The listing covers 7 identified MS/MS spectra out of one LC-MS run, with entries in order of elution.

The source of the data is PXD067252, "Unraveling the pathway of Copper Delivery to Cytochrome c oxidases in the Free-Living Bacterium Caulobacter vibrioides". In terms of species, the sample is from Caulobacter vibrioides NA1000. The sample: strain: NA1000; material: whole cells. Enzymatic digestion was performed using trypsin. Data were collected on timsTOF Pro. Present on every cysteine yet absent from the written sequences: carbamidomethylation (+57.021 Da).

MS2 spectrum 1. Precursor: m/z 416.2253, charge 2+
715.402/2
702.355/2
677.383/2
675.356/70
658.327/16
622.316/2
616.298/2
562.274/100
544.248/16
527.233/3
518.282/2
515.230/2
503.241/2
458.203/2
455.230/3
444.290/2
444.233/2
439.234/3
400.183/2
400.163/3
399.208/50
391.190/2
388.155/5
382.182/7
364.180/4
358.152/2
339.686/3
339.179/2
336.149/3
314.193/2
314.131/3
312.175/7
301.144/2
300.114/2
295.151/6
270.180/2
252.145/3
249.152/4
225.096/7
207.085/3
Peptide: GVLYSHR (prob. 98%)
Stretches of unproven order: G1-V2, H6-R7
Identified fragments: y2 312.175 | y3 399.208 | y4 562.274 | y5 675.356 | b3 270.180 | y2-NH3 295.151 | y3-NH3 382.182 | y5-NH3 658.327 | internal SH-H2O 207.085 | internal SH 225.096

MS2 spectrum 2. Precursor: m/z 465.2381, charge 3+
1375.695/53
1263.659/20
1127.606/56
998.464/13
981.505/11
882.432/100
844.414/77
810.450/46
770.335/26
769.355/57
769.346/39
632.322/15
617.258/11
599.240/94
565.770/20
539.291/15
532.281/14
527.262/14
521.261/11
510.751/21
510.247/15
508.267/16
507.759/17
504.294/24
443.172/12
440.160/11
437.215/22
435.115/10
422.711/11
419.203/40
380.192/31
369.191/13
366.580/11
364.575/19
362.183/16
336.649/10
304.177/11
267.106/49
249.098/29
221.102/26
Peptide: EHLGLPDRDDVK (prob. 90%)
Taxon: Caulobacter vibrioides; Stretches of unproven order: E1-H2, P6-K12
Identified fragments: y7 844.414 | y7 2+ 422.711 | y9 2+ 507.759 | y10 1127.606 | b2 267.106 | b3 380.192 | b4 437.215 | b2-H2O 249.098 | b3-H2O 362.183 | b4-H2O 419.203 | b5-H2O 532.281 | b10-H2O 2+ 565.770 | internal PDRDD 599.240

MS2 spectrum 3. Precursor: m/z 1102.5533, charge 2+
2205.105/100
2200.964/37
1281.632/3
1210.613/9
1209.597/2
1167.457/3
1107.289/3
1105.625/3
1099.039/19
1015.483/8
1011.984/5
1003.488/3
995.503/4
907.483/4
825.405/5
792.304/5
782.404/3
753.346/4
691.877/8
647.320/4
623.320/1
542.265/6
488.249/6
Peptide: AIGQGDVSPVAGASAAVHGAPTDR (prob. 90%)
Taxon: Caulobacter vibrioides; Stretches of unproven order: A1-D6, S8-P9, V10-A11, G12-S14, A16-A20, P21-D23
Identified fragments: y4 488.249 | y13 1209.597 | y17 2+ 782.404 | b6 542.265 | b9 825.405 | b11 995.503 | b14 1210.613 | b15 1281.632 | b23 2+ 1015.483 | b7-H2O 623.320

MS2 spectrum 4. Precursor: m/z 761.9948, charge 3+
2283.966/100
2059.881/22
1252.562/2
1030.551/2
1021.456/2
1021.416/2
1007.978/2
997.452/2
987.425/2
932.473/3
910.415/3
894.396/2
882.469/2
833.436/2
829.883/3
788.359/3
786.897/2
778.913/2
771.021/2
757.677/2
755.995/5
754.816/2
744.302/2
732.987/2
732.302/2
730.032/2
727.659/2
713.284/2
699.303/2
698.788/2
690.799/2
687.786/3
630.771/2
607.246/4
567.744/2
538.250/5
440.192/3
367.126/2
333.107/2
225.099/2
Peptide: SHSQGEYVFDHSWADAYER (prob. 90%)
Taxon: Caulobacter vibrioides; Stretches of unproven order: S3-Q4, E6-V8, F9-D10, W13-R19
Identified fragments: y7 910.415 | y8 997.452 | y9 2+ 567.744 | y11 2+ 698.788 | y14 2+ 894.396 | y17 2059.881 | y18 3+ 732.987 | b2 225.099 | b4 440.192 | b12 2+ 687.786 | y17-H2O 2+ 1021.456 | prec-H2O 3+ 755.995 | prec 2283.966

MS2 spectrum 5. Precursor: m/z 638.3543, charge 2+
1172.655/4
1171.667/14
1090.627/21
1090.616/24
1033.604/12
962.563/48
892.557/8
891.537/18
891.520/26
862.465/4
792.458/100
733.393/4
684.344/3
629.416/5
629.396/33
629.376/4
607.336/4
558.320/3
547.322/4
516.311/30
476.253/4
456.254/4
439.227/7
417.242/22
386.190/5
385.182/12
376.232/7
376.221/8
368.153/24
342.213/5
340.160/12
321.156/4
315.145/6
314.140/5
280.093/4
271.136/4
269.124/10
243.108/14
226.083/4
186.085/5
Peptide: NAGAAVYLVLER (prob. 99%)
Taxon: Caulobacter vibrioides; Stretches of unproven order: N1-A2, L10-R12
Identified fragments: y3 417.242 | y4 516.311 | y5 629.396 | y6 792.458 | y7 891.537 | y8 962.563 | y9 1033.604 | y10 1090.627 | b2 186.085 | b3 243.108 | b4 314.140 | b5 385.182 | b3-NH3 226.083 | b5-NH3 368.153 | internal VYL 376.221

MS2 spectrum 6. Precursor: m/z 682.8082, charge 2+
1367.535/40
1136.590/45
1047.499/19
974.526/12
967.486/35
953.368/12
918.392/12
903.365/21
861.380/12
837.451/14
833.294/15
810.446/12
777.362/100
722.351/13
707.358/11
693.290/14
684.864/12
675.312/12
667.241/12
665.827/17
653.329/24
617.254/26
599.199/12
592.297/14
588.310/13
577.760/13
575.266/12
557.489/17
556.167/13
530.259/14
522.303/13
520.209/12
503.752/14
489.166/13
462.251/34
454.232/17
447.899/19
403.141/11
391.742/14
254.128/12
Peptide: DMAGNVWEWTR (prob. 90%)
Taxon: Caulobacter vibrioides; Stretches of unproven order: D1-A3, G4-V6, W7-E8, W9-R11
Identified fragments: y3 462.251 | y5 777.362 | y8 1047.499 | b8 903.365

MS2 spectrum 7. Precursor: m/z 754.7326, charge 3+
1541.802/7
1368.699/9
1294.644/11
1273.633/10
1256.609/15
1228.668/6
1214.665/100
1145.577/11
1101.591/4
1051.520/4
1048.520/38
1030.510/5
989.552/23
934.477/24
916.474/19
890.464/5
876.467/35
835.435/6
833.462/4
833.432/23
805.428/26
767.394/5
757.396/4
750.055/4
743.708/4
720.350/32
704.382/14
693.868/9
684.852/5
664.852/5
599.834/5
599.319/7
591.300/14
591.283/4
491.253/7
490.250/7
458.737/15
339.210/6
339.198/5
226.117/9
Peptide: RVMFGEITNPQLATITDLDK (prob. 99%)
Taxon: Caulobacter vibrioides; Stretches of unproven order: R1-G5, I15-T16, D17-K20
Identified fragments: y4 490.250 | y6 704.382 | y7 805.428 | y8 876.467 | y9 989.552 | y11 1214.665 | y12 2+ 664.852 | b5 591.300 | b6 720.350 | b7 833.432 | b8 934.477 | b9 1048.520 | b10 1145.577 | b11 1273.633 | b12 2+ 693.868 | y11-NH3 2+ 599.319 | b8-H2O 916.474 | b8-H2O 2+ 458.737 | b9-H2O 1030.510 | b11-NH3 1256.609 | b12-H2O 1368.699 | b12-H2O 2+ 684.852 | internal PQ 226.117